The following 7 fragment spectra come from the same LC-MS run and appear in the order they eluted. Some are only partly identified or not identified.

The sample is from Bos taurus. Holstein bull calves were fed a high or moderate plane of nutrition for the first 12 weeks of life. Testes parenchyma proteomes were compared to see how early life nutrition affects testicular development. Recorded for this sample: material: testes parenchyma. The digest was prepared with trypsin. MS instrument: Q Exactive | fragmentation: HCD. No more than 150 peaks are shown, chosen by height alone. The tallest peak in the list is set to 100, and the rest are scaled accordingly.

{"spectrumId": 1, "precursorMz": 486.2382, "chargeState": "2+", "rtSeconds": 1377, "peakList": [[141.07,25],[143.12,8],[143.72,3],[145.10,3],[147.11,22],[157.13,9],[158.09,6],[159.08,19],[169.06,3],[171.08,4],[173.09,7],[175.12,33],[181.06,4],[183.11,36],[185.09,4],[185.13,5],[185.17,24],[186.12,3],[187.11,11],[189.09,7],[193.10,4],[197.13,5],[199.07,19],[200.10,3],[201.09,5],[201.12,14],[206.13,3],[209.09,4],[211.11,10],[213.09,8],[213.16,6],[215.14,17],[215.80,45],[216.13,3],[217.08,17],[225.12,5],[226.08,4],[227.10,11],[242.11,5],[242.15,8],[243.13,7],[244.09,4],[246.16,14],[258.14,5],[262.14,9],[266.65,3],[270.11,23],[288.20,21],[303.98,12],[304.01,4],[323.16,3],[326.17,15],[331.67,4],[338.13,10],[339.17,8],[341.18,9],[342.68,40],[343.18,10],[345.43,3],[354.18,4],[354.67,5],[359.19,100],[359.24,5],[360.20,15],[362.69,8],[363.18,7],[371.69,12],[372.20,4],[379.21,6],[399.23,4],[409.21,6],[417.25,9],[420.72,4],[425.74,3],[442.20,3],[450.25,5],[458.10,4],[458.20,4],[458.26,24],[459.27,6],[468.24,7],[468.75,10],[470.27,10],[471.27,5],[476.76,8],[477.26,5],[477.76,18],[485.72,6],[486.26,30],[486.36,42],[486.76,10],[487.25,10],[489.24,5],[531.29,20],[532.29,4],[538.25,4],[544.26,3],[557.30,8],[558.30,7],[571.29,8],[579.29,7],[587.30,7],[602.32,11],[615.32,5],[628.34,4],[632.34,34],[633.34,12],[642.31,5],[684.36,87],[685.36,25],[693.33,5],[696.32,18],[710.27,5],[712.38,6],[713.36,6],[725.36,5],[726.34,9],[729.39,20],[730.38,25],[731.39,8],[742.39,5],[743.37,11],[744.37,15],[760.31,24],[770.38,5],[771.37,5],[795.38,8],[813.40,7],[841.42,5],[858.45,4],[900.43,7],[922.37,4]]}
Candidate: ASEPEVPDK
Est. probability: 0.99
Theoretical neutral mass: 970.4607 Da | Precursor mass error: +1.1 ppm | Protein: CDKN2A interacting protein (CDKN2AIP, F1MTI2) | Precursor neutral mass: 970.462 Da
Labelled peaks: 141.07 is b_2-H2O; 147.11 is y_1; 159.08 is b_2; 262.14 is y_2; 270.11 is b_3-H2O; 326.17 is internal PEV; 341.18 is y_3-H2O; 342.68 is y_6 2+; 343.18 is y_6 2+ isotope; 359.19 is y_3; 360.20 is y_3 isotope; 458.26 is y_4; 459.27 is y_4 isotope; 538.25 is internal PEVPD; 587.30 is y_5; 684.36 is y_6; 685.36 is y_6 isotope; 795.38 is y_7-H2O; 813.40 is y_7; 900.43 is y_8

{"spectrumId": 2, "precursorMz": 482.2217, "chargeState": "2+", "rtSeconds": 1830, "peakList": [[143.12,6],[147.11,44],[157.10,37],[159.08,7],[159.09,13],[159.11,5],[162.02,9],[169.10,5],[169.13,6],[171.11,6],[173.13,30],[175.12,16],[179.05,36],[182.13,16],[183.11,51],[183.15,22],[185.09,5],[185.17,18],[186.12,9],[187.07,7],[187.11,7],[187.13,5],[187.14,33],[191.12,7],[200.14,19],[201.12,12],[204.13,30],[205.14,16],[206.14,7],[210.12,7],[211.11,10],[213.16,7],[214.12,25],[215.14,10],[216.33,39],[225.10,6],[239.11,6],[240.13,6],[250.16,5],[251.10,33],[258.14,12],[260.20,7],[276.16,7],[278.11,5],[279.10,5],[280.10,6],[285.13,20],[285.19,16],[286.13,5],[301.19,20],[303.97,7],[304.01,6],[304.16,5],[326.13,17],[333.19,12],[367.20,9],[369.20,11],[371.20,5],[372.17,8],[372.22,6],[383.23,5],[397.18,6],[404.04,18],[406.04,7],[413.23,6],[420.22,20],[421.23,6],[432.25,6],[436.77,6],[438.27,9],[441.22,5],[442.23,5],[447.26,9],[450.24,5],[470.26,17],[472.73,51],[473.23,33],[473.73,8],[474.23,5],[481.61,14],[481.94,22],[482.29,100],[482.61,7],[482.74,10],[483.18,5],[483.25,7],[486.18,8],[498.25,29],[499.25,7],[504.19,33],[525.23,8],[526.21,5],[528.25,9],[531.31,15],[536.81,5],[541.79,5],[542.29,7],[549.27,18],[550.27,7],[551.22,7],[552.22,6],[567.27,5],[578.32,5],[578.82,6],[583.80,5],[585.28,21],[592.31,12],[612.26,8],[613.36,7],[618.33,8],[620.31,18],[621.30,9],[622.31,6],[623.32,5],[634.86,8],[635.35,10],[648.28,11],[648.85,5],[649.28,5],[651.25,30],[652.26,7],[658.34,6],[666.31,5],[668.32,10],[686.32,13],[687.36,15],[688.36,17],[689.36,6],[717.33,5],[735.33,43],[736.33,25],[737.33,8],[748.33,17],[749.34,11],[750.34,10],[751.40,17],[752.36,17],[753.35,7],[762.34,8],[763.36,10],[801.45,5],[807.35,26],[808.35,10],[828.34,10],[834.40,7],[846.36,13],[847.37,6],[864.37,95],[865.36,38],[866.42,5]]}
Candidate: VGGVFHSTC(+57.02)
Est. probability: 0.99
Theoretical neutral mass: 962.4280 Da | Precursor mass error: +0.9 ppm | Protein: Mth938 domain-containing protein (AAMDC, Q32PA8) | Precursor neutral mass: 962.429 Da
Labelled peaks: 157.10 is b_2; 179.05 is y_1; 186.12 is a_3; 214.12 is b_3; 280.10 is y_2; 304.16 is internal GVF; 326.13 is y_5 2+; 372.17 is internal FHS; 441.22 is internal GVFH; 486.18 is y_4-H2O; 504.19 is y_4; 651.25 is y_5; 652.26 is y_5 isotope; 807.35 is y_7; 808.35 is y_7 isotope; 846.36 is y_8-H2O; 847.37 is y_8-H2O isotope; 864.37 is y_8
Likely co-fragmented peptide: QVDAESWK/2 at m/z 481.73, with 147.11 is y_1; 333.19 is y_2; 420.22 is y_3; 549.27 is y_4; 735.33 is y_6; 834.40 is y_7

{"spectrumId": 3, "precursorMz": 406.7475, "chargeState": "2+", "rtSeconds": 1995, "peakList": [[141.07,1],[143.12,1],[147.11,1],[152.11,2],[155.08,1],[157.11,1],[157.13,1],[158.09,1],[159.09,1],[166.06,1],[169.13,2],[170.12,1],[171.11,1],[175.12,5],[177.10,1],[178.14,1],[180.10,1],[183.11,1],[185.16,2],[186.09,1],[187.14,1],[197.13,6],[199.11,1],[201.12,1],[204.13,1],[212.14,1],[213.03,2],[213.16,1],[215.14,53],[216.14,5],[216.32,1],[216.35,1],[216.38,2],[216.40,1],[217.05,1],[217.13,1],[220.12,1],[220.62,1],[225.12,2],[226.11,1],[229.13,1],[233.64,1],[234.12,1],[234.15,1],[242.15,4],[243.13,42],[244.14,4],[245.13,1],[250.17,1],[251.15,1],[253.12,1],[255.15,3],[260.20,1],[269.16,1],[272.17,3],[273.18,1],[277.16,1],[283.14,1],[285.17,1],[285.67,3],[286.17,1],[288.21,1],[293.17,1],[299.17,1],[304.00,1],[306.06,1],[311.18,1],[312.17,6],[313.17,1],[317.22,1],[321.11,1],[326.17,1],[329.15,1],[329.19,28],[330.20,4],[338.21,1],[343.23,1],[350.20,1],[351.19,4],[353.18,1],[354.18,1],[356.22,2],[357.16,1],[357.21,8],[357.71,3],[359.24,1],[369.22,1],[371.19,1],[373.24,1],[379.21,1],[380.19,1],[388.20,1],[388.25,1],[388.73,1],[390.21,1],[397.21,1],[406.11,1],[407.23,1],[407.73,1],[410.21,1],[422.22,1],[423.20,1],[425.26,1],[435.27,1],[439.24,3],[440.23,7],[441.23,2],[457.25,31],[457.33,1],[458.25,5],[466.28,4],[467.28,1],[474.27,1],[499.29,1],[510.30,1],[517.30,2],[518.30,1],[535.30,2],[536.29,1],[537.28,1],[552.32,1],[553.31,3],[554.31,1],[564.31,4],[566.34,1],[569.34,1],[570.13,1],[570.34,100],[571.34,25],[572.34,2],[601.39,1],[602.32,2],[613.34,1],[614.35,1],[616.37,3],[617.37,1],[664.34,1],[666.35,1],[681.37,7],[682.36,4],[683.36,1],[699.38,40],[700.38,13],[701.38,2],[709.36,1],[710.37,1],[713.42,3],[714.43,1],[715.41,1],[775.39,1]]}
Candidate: VPVEALGK
Est. probability: 0.75
Precursor neutral mass: 811.480 Da
Labelled peaks: 147.11 is y_1; 169.13 is a_2; 197.13 is b_2; 204.13 is y_2; 317.22 is y_3; 357.21 is y_7 2+; 357.71 is y_7 2+ isotope; 388.25 is y_4; 499.29 is y_5-H2O; 517.30 is y_5; 518.30 is y_5 isotope; 616.37 is y_6; 617.37 is y_6 isotope; 713.42 is y_7; 714.43 is y_7 isotope
Likely co-fragmented peptide: LELQGPR/2 at m/z 406.74, with 175.12 is y_1; 243.13 is b_2; 272.17 is y_2; 329.19 is y_3; 356.22 is b_3; 457.25 is y_4; 570.34 is y_5; 699.38 is y_6

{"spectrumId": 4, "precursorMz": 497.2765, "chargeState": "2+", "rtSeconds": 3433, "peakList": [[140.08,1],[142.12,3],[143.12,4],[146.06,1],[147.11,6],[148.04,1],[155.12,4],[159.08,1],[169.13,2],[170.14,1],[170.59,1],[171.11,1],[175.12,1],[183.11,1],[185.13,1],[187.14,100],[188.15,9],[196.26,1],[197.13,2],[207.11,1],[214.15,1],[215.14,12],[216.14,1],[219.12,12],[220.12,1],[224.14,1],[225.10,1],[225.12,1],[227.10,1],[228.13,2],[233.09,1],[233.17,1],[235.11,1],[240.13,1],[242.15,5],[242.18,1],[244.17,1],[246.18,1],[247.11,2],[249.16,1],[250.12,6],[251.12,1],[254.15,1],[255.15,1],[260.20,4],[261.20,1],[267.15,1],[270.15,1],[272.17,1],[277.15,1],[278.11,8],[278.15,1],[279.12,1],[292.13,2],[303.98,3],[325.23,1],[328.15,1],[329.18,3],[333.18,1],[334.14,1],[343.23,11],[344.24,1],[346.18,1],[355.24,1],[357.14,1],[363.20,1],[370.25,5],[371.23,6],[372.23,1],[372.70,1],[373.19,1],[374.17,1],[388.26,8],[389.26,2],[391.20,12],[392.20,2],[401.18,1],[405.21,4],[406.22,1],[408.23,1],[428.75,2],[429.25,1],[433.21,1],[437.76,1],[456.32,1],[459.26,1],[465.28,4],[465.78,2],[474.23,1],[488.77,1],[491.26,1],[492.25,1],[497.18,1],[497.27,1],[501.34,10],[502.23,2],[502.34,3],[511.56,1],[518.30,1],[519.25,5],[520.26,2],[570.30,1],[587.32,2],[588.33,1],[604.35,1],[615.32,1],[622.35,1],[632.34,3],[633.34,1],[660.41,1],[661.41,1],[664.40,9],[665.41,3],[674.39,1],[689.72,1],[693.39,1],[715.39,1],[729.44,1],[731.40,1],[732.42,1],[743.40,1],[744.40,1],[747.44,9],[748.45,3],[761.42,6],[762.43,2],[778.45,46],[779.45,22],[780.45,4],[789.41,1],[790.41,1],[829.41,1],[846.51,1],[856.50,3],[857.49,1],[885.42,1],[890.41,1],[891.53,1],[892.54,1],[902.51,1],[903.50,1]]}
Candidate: M(+15.99)VSGFIPVK
Est. probability: 0.90
Theoretical neutral mass: 992.5365 Da | Precursor mass error: +2.0 ppm | Protein: Pregnancy zone protein (LOC506828, F1MJK3) | Precursor neutral mass: 992.538 Da
Labelled peaks: 147.11 is y_1; 183.11 is b_2-CH4SO; 219.12 is a_2; 220.12 is a_2 isotope; 246.18 is y_2; 247.11 is b_2; 270.15 is b_3-CH4SO; 325.23 is y_3-H2O; 334.14 is b_3; 343.23 is y_3; 344.24 is y_3 isotope; 456.32 is y_4; 465.28 is p-CH4SO 2+; 465.78 is p-CH4SO 2+ isotope; 474.23 is b_5-CH4SO; 488.77 is p-NH3 2+; 587.32 is b_6-CH4SO; 588.33 is b_6-CH4SO isotope; 660.41 is y_6; 661.41 is y_6 isotope; 729.44 is y_7-H2O; 747.44 is y_7; 748.45 is y_7 isotope; 846.51 is y_8
Likely co-fragmented peptide: TINYIQLK/2 at m/z 496.79, with 215.14 is b_2; 260.20 is y_2; 329.18 is b_3; 388.26 is y_3; 501.34 is y_4; 664.40 is y_5; 778.45 is y_6; 891.53 is y_7

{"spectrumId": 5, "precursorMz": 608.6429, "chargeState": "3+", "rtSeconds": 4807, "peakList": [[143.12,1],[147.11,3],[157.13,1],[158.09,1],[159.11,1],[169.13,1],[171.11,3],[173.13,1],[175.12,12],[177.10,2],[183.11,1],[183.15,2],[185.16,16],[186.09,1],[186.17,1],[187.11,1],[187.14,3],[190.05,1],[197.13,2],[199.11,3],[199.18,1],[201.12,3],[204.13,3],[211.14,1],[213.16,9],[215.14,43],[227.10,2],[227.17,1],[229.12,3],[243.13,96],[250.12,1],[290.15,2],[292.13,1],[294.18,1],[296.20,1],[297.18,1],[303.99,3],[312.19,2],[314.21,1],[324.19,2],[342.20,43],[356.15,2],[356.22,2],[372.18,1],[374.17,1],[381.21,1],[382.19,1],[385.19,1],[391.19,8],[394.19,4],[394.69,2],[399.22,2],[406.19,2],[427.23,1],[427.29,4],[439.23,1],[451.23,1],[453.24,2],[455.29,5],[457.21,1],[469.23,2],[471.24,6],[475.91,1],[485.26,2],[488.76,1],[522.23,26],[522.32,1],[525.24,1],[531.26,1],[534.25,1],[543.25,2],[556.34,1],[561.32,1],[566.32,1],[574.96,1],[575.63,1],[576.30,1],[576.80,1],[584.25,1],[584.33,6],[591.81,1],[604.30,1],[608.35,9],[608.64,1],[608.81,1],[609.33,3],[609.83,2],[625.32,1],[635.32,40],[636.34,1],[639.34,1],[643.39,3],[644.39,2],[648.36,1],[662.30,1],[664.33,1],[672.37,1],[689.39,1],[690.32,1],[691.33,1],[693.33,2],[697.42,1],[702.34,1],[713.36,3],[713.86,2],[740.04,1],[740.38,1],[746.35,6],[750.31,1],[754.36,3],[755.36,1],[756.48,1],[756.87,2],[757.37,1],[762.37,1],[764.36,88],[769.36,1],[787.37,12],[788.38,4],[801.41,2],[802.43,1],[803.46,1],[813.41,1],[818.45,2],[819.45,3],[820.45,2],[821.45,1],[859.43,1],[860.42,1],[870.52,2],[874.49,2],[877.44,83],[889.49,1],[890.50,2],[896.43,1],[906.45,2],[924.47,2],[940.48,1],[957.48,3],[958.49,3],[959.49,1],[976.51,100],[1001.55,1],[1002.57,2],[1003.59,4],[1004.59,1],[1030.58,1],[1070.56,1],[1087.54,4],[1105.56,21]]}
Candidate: TPLSPEELGLPFHSDGK
Est. probability: 0.90
Theoretical neutral mass: 1822.9101 Da | Precursor mass error: -1.8 ppm | Protein: LanC-like protein 2 (LANCL2, A0AAF6DMH4) | Precursor neutral mass: 1822.907 Da
Labelled peaks: 147.11 is y_1; 171.11 is a_2; 187.11 is y_2-NH3; 199.11 is b_2; 204.13 is y_2; 294.18 is b_3-H2O; 312.19 is b_3; 381.21 is b_4-H2O; 385.19 is y_7-H2O 2+; 394.19 is y_7 2+; 394.69 is y_7 2+ isotope; 399.22 is b_4; 406.19 is y_4; 525.24 is y_5-H2O; 543.25 is y_5; 574.96 is y_16 3+; 608.64 is p 3+; 625.32 is b_6; 690.32 is y_6; 713.36 is y_13 2+; 713.86 is y_13 2+ isotope; 754.36 is b_7; 755.36 is b_7 isotope; 756.87 is y_14 2+; 757.37 is y_14 2+ isotope; 769.36 is y_7-H2O; 787.37 is y_7; 788.38 is y_7 isotope; 813.41 is y_15 2+; 906.45 is b_9-H2O; 924.47 is b_9; 957.48 is y_9; 958.49 is y_9 isotope; 959.49 is y_9 2nd isotope; 1070.56 is y_10

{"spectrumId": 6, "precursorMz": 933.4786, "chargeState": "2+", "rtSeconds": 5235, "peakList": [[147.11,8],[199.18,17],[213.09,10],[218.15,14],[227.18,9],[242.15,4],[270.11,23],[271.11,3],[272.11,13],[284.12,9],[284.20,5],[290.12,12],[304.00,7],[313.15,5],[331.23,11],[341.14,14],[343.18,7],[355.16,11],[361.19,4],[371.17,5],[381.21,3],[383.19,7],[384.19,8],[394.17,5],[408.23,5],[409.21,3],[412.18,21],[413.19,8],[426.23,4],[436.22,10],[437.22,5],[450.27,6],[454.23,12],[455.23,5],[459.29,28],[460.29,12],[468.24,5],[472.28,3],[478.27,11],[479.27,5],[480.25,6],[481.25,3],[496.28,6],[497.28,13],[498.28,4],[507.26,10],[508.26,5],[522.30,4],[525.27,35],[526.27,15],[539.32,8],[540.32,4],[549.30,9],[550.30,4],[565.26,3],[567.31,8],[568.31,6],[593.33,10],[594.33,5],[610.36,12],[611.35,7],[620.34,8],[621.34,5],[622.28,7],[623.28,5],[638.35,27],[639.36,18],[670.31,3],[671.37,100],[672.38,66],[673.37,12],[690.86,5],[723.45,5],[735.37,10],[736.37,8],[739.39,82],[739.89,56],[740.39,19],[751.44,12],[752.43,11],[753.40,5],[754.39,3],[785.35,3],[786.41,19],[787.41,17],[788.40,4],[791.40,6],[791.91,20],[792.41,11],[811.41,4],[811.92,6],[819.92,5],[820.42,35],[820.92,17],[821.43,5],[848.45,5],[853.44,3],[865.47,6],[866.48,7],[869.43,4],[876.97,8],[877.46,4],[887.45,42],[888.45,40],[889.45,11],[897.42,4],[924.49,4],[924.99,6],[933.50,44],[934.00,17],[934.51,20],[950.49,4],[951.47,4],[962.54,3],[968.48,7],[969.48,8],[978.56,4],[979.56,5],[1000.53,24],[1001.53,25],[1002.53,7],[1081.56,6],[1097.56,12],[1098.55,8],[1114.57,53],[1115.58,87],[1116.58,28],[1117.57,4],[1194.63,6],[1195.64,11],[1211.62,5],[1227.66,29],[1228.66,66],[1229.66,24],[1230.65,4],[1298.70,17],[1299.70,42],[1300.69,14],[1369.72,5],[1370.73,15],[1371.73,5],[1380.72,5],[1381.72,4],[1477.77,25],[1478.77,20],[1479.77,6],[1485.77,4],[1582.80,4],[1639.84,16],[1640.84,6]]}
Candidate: MGTVPPGTQVEQLFYAK
Est. probability: 0.90
Theoretical neutral mass: 1864.9393 Da | Precursor mass error: +1.8 ppm | Protein: Sideroflexin-2 (SFXN2, Q5EA43) | Precursor neutral mass: 1864.943 Da
Labelled peaks: 147.11 is y_1; 218.15 is y_2; 272.11 is b_3-H2O; 290.12 is b_3; 371.17 is b_4-H2O; 381.21 is y_3; 690.86 is y_12 2+; 739.39 is y_13 2+; 739.89 is y_13 2+ isotope; 740.39 is y_13 2+ 2nd isotope; 1380.72 is y_12; 1381.72 is y_12 isotope; 1477.77 is y_13; 1478.77 is y_13 isotope; 1479.77 is y_13 2nd isotope
Likely co-fragmented peptide: LLGPDAAINLTDPDGALAK/2 at m/z 933.01, with 227.18 is b_2; 284.20 is b_3; 331.23 is y_3; 459.29 is y_5; 496.28 is b_5; 567.31 is b_6; 638.35 is b_7; 671.37 is y_7; 751.44 is b_8; 786.41 is y_8; 887.45 is y_9; 1000.53 is y_10; 1114.57 is y_11; 1227.66 is y_12; 1298.70 is y_13

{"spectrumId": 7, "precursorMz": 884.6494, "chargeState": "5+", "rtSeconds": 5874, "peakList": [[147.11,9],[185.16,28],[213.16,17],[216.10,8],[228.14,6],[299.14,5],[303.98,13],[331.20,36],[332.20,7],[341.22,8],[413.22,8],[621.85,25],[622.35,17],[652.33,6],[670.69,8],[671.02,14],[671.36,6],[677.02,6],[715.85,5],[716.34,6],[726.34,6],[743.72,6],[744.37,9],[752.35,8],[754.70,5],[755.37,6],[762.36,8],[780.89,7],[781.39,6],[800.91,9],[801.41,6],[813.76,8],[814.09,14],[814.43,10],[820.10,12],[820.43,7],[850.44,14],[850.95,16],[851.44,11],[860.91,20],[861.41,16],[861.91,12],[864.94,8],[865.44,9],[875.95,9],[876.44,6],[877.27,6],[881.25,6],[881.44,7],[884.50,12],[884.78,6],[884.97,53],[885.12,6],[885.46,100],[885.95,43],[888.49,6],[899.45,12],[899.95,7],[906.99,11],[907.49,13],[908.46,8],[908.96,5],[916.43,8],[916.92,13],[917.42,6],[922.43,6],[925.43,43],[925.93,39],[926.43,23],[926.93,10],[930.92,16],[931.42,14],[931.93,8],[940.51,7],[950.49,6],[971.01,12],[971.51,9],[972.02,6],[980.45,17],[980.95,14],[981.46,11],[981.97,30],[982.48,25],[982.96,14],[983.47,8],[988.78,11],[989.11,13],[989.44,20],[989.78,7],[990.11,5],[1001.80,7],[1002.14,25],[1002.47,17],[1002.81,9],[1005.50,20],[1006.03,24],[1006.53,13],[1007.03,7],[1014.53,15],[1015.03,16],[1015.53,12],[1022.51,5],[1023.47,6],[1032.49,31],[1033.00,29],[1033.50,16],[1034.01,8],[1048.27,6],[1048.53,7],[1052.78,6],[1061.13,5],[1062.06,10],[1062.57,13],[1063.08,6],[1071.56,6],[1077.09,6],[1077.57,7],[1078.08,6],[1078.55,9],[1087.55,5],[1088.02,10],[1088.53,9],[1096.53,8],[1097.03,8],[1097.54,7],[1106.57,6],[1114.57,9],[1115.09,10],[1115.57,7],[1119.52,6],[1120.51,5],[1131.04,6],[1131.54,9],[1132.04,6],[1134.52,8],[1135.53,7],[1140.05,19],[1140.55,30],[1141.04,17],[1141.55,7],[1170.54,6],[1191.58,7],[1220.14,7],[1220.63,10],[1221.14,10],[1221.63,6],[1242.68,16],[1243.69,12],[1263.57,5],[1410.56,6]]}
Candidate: LVSQGLEALHSEHQAVLQSLSQTIEC(+57.02)LQQGGHEEGLVHEK
Est. probability: 0.90
Theoretical neutral mass: 4418.1925 Da | Precursor mass error: +4.1 ppm | Protein: Kinesin light chain 4 (KLC4, Q2HJJ0) | Precursor neutral mass: 4418.211 Da
Labelled peaks: 147.11 is y_1; 185.16 is a_2; 213.16 is b_2; 228.14 is y_6 3+; 341.22 is internal VLQ; 413.22 is y_3; 715.85 is y_13-NH3 2+; 780.89 is y_14 2+; 781.39 is y_14 2+ isotope; 800.91 is b_15 2+; 801.41 is b_15 2+ isotope; 850.44 is b_16 2+; 850.95 is b_16 2+ isotope; 851.44 is b_16 2+ 2nd isotope; 860.91 is y_15 2+; 861.41 is y_15 2+ isotope; 861.91 is y_15 2+ 2nd isotope; 881.25 is p-NH3 5+; 881.44 is p-NH3 5+ isotope; 906.99 is b_17 2+; 907.49 is b_17 2+ isotope; 916.43 is y_16-H2O 2+; 916.92 is y_16-NH3 2+; 917.42 is y_16-NH3 2+ isotope; 925.43 is y_16 2+; 925.93 is y_16 2+ isotope; 926.43 is y_16 2+ 2nd isotope; 926.93 is y_16 2+ 3rd isotope; 971.01 is b_18 2+; 971.51 is b_18 2+ isotope; 972.02 is b_18 2+ 2nd isotope; 981.97 is y_17 2+; 982.48 is y_17 2+ isotope; 1006.03 is b_19-NH3 2+; 1006.53 is b_19-NH3 2+ isotope; 1007.03 is b_19-NH3 2+ 2nd isotope; 1014.53 is b_19 2+; 1015.03 is b_19 2+ isotope; 1015.53 is b_19 2+ 2nd isotope; 1032.49 is y_18 2+; 1033.00 is y_18 2+ isotope; 1033.50 is y_18 2+ 2nd isotope; 1062.06 is b_20-H2O 2+; 1062.57 is b_20-H2O 2+ isotope; 1063.08 is b_20-H2O 2+ 2nd isotope; 1088.02 is y_19-NH3 2+; 1096.53 is y_19 2+; 1097.03 is y_19 2+ isotope; 1131.04 is y_20-H2O 2+; 1131.54 is y_20-NH3 2+; 1132.04 is y_20-NH3 2+ isotope; 1140.05 is y_20 2+; 1140.55 is y_20 2+ isotope; 1191.58 is y_11; 1220.14 is b_23-H2O 2+; 1220.63 is b_23-H2O 2+ isotope; 1221.14 is b_23-H2O 2+ 2nd isotope; 1221.63 is b_23-H2O 2+ 3rd isotope